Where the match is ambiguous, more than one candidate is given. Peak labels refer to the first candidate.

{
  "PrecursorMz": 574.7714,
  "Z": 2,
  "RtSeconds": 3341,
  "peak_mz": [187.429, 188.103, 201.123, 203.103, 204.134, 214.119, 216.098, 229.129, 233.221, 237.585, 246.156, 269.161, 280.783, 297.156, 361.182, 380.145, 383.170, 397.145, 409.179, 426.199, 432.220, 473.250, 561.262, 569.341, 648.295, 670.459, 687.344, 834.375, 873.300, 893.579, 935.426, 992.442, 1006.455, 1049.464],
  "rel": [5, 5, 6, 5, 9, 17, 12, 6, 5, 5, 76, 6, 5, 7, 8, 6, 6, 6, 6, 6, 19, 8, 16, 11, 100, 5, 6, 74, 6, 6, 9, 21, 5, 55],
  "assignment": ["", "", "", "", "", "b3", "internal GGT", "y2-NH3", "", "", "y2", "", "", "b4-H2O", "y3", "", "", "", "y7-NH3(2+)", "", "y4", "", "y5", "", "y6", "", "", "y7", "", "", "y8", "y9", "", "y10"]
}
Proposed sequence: VGGTWSEADAR
Confidence: 99%
Formula: C48H73N15O18 | Mass error: +2.1 ppm | Intensity explained: 77% | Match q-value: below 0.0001 | Protein: Hydroxyacylglutathione hydrolase, putative (CT2045, Q8KAV6) | Protein positions: 137-147 | Observed mass: 1147.528 Da | Residues whose order the peaks leave open: A10-R11

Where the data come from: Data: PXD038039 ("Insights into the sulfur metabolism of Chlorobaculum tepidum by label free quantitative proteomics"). The specimen is from Chlorobaculum tepidum TLS. Sample details: material: whole cell lysate; time: 40 hours post incubation. Protease: trypsin. Fragmentation method: HCD.